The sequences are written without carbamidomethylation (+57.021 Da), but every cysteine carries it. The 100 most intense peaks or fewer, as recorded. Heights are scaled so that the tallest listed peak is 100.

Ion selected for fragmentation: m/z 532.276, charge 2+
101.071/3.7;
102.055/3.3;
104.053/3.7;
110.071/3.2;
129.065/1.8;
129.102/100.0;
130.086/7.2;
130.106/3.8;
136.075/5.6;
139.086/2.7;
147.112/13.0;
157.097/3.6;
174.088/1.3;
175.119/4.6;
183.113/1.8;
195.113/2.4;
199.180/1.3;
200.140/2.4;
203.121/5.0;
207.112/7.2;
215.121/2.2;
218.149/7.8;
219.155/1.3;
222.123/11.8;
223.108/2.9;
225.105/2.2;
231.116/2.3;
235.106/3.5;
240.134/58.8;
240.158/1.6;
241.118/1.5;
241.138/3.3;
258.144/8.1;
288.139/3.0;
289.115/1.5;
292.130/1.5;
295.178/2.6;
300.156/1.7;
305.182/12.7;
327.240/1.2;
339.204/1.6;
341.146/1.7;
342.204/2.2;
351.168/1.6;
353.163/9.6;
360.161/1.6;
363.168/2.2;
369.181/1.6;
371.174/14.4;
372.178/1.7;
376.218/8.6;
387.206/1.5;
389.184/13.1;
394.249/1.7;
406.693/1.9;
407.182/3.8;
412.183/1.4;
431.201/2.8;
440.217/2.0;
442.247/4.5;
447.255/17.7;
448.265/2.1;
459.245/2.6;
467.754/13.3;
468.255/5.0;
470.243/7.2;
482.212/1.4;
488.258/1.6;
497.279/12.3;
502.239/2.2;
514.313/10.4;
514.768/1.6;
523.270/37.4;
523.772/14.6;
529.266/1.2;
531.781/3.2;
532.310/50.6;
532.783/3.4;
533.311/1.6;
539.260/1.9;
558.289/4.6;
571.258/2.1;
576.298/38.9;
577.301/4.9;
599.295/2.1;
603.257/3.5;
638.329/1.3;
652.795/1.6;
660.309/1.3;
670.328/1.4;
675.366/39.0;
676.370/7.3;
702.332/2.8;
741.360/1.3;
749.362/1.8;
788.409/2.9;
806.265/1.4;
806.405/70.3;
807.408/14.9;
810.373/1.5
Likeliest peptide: EKMVEAASAK 99%
Bonds covered: 9 of 9
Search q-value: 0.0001
Protein match: ribose-5-phosphate isomerase (AXG93_855s1030, A0A176VWL8)
Residues: 178-187
Organism: Marchantia polymorpha
Precursor neutral mass: 1062.537 Da
Peaks accounted for:
147.112	y1
218.149	y2
305.182	y3
376.218	y4
447.255	y5
576.298	y6
675.366	y7
806.405	y8
467.754	y9 2+
258.144	b2
389.184	b3
488.258	b4
129.102	y1-H2O
130.086	y1-NH3
200.140	y2-H2O
558.289	y6-H2O
459.245	y9-NH3 2+
240.134	b2-H2O
241.118	b2-NH3
371.174	b3-H2O
470.243	b4-H2O
670.328	b6-H2O
741.360	b7-H2O
102.055	a1
523.270	prec-H2O 2+
203.121	internal MV-CO
231.116	internal MV
300.156	internal VEA
360.161	internal MVE
104.053	M immonium
130.106	y1-H2O isotope
219.155	y2 isotope
241.138	b2-H2O isotope
372.178	b3-H2O isotope
468.255	y9 2+ isotope
523.772	prec-H2O 2+ isotope
577.301	y6 isotope
676.370	y7 isotope
807.408	y8 isotope

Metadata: Source species: Marchantia polymorpha. Conditions of this sample: run type: fraction series; material: thallus with rhizoids; pooled conditions: Tak-1, Tak-2, Mpfer-1, Mpmri-1; extract: strong cation exchange fractionation; fraction: SCX fraction 7. The proteins underwent trypsin digestion. Acquisition: HCD on Q Exactive Plus.